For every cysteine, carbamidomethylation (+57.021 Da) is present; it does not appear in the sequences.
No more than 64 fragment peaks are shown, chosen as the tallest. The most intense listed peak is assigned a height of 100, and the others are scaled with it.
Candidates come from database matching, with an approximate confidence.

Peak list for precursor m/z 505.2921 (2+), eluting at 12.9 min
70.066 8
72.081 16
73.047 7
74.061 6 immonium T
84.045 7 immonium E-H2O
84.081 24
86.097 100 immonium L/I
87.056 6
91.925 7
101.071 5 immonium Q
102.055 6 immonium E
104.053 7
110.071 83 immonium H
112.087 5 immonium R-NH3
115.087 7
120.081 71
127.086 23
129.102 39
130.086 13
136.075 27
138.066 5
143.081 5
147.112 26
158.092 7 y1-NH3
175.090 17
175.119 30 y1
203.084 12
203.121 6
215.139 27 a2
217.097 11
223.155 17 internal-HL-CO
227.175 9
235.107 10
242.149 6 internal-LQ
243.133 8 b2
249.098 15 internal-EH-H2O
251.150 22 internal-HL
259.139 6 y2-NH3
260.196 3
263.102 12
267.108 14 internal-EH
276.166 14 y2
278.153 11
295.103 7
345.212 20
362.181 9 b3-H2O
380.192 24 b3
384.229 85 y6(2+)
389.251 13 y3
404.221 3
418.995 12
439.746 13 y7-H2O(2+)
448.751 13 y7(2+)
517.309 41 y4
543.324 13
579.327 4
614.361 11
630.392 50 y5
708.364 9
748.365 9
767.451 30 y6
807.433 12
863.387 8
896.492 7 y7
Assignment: IEHLQITR
Chance of being right: 99%
Modifications: none; Chemical formula: C44H76N14O13; Precursor error: -2.0 ppm; Share of listed intensity explained: 57%; Bond coverage: 7 of 7; Order taken from the database: none

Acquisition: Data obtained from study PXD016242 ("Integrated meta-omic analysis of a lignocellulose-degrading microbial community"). Enzyme used for proteolysis: trypsin. Acquisition: HCD on Q Exactive.